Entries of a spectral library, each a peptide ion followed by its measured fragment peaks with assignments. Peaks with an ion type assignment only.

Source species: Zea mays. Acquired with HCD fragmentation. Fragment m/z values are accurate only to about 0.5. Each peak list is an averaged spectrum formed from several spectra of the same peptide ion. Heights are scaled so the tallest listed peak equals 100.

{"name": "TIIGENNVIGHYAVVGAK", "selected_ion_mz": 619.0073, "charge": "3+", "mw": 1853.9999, "Mz": [187.2,764.7,1014.7,901.6,821.2,215.2,610.4,257.2,902.6,275.2,1015.7,374.3,707.5,823.5,147.2,671.6,544.4,724.4,844.6,514.3,136.0,328.2,824.6], "rel_int": [100,31,28,26,24,22,16,15,12,12,11,11,9,9,9,8,8,8,7,7,6,5,5], "ann": ["a(2)","y(15)^2+","y(10)","y(9)","y(16)^2+","b(2)","b(6)-18","y(3)-18","y(9) 13C","y(3)","y(10) 13C","y(4)","y(7)","b(8)-18","y(1)","y(13)^2+","y(6)","b(7)-18","y(8)","b(5)","imm(Y)","b(3)","b(8)-18 13C"]}
Confidence: confident

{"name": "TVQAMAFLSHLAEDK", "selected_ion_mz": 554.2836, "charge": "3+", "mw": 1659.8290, "Mz": [173.2,799.5,129.2,722.2,912.5,1059.6,201.2,262.2,712.5,1130.6,462.3,566.0,530.4,575.4,800.5,147.2,391.3,913.6,1261.8,631.5,1131.7,1060.5,713.5,531.3,373.3,329.2,245.2,244.1,666.8], "rel_int": [100,32,29,25,21,18,16,16,16,15,14,13,12,11,10,10,9,9,8,8,6,6,6,5,5,5,4,4,4], "ann": ["a(2)","y(7)","y(1)-18","y(13)-18^2+","y(8)","y(9)","b(2)","y(2)","y(6)","y(10)","y(4)","y(10)^2+","y(9)^2+","y(5)","y(7) 13C","y(1)","y(3)","y(8) 13C","y(11)","y(11)^2+","y(10) 13C","y(9) 13C","y(6) 13C","b(5)","y(3)-18","b(3)","y(2)-17","y(2)-18","y(12)^2+"]}
Confidence: confident